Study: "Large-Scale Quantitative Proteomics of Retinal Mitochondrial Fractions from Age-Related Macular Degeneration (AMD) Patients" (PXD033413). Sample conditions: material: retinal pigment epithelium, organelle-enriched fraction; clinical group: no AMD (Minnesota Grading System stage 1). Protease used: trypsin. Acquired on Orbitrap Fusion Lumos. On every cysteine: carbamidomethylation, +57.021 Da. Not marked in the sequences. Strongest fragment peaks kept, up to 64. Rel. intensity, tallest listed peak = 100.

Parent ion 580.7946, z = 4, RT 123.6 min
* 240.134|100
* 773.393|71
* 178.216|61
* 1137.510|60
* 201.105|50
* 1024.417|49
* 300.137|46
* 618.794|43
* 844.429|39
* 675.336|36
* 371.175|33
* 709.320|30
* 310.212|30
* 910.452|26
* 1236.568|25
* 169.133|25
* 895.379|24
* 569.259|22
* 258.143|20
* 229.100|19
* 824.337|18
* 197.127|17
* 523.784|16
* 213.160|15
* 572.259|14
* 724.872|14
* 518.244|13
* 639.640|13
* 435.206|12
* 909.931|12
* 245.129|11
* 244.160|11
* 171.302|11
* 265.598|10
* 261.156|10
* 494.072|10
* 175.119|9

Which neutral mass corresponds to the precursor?
The m/z less the proton mass (1.00728), all multiplied by 4, is 2319.149 Da.

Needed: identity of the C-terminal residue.
The residue is arginine (R).

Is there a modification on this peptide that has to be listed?
No, none to report.

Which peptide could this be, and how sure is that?
GSLFPMAAPVLVIEADHHMER
Match confidence: 0.99

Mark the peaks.
169.13 int(PV-CO); 175.12 y1; 197.13 int(PV); 201.11 int(PM-CO); 213.16 int(VL); 229.10 int(PM); 240.13 b3-H2O; 245.13 int(FP); 258.14 b3; 300.14 int(PMA); 310.21 int(PVL); 371.18 int(PMAA); 435.21 y3; 569.26 y9²⁺; 572.26 y4; 618.79 y10²⁺; 675.34 y11²⁺; 709.32 y5; 724.87 y12²⁺; 773.39 y13²⁺; 824.34 y6; 844.43 y15²⁺; 895.38 y7; 1024.42 y8; 1137.51 y9; 1236.57 y10

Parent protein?
Thymidine kinase 2, mitochondrial (TK2, O00142), residues 223 to 243.

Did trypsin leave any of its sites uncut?
No missed sites.